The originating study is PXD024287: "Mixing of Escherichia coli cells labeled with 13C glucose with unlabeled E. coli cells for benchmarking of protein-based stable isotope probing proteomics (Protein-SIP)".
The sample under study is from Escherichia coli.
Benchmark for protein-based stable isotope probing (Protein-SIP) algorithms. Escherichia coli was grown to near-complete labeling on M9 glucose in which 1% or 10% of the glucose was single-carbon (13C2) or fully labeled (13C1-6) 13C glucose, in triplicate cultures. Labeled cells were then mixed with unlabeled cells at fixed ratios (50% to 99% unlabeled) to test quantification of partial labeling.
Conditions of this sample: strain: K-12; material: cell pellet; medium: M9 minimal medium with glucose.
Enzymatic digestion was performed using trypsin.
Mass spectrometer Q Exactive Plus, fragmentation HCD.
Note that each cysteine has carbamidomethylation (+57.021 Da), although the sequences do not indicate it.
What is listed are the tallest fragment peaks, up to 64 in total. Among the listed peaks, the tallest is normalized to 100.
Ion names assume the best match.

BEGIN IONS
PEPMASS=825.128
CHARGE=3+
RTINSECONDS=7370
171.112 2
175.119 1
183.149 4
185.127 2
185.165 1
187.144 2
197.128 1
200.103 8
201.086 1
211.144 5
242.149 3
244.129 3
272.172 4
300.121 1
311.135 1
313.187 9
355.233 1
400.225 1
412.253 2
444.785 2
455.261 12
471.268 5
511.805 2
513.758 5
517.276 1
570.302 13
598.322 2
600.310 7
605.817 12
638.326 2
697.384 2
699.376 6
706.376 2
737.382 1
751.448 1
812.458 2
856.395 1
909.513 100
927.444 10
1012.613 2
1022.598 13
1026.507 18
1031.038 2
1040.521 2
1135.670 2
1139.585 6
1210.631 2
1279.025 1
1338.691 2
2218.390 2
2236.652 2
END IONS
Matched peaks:
171.112	b2
175.119	y1
183.149	IP-CO internal
185.127	AI internal
200.103	QA internal
201.086	EA internal
211.144	IP internal
242.149	IQ internal
272.172	y2
313.187	AIQ internal
355.233	QLI internal
400.225	y3
412.253	b4
455.261	y8(2+)
471.268	y4
511.805	y9(2+)
598.322	b6
600.310	y5
697.384	b7
699.376	y6
812.458	y7
909.513	y8
927.444	b9
1022.598	y9
1026.507	b10
1135.670	y10
1139.585	b11
1210.631	b12
1338.691	b13
Possible sequences:
1) VAIQADVDDVLAQLIPLVEAQPR | very high, 99%
Modified residues: none
Monoisotopic mass: 2472.3588 Da
Intensity explained: 80%
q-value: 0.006
Residues whose order the peaks leave open: V1-A2, I3-Q4, A5-D6